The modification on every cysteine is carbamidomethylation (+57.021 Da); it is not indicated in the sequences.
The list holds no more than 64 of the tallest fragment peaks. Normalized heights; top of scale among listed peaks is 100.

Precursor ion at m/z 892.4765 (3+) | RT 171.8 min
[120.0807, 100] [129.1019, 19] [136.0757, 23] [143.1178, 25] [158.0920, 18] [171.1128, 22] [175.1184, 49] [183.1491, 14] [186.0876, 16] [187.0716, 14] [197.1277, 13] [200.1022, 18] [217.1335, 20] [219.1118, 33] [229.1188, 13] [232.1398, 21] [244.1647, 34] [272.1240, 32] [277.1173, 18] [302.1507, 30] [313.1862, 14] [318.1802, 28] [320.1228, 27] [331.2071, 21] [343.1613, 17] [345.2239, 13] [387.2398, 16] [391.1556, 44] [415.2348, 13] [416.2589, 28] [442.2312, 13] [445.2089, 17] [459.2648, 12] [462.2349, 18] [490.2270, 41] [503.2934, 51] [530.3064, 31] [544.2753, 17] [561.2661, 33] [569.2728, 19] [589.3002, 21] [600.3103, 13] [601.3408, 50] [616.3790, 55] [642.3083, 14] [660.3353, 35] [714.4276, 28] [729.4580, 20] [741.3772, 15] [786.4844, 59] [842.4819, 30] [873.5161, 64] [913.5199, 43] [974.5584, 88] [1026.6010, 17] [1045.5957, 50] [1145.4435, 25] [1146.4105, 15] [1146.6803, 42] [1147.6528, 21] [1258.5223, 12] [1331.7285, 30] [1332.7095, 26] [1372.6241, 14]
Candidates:
* VGDFAVAVGNPFGLGQTATSGIISALGR (secure)
Chemical formula: C119H191N33O37 | Precursor mass error: -0.1 ppm | Bonds covered: 16 of 27 | Protein's organism: Proteus mirabilis | Observed mass: 2674.408 Da
Peak assignments:
mz,ion
120.0807,imm F
974.5584,y10
873.5161,y9
786.4844,y8
616.3790,y6
503.2934,y5
1045.5957,y11
175.1184,y1
490.2270,b5
660.3353,b7
219.1118,internal FA
272.1240,b3
1331.7285,y14
302.1507,internal PFG
416.2589,y4
318.1802,internal FAV
320.1228,internal GDF
143.1178,internal AV-CO
171.1128,internal AV
589.3002,b6
232.1398,y2
729.4580,y7
129.1019,a2
158.0920,y1-NH3
462.2349,a5
186.0876,internal GQ
600.3103,internal PFGLGQ
345.2239,y3
415.2348,internal PFGL
Likely also present: GEEVSRPCDDILFEIAQLAAQGVR (3+), giving b2 187.0716, y3 331.2071, y4 459.2648, y5 530.3064, y6 601.3408, y7 714.4276, y8 842.4819, y9 913.5199, y10 1026.6010

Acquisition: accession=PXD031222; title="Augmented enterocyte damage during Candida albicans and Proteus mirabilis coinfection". Species in the dataset: Candida albicans and Proteus mirabilis HI4320. Experimental condition: strain: HI4320; medium: KBM cell culture medium; treatment: none (unconditioned medium); time: 5 h. Proteolytic enzyme: trypsin. MS used: Q Exactive HF.